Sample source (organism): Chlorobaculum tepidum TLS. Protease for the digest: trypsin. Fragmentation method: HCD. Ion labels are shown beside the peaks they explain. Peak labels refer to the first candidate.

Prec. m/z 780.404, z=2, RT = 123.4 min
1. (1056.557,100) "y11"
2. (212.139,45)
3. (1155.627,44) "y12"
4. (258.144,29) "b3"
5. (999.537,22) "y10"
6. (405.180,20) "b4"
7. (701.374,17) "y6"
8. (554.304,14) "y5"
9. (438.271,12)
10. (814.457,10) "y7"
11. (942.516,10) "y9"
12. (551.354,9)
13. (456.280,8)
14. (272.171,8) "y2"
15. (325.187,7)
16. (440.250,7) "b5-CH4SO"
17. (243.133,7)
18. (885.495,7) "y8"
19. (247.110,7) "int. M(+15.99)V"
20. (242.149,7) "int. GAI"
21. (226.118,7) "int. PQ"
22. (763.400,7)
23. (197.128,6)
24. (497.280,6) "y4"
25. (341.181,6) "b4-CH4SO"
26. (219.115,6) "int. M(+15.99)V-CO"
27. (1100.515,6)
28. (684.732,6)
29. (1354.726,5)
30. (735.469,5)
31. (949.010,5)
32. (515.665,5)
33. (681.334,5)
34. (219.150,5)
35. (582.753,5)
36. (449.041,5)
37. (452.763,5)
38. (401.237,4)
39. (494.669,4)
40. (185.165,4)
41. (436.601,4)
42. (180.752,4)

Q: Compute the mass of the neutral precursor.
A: 1558.793 Da, the result of (m/z minus 1.00728) times 2.

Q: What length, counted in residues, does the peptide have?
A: 16 residues.

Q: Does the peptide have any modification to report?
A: Reportable modification: yes; oxidation on M4.

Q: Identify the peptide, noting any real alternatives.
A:
1. SGLM(+15.99)VGGGAIFGPQPR, 99%

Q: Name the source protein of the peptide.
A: Large ribosomal subunit protein uL4 (rplD, Q8KAH3), residues 80 to 95.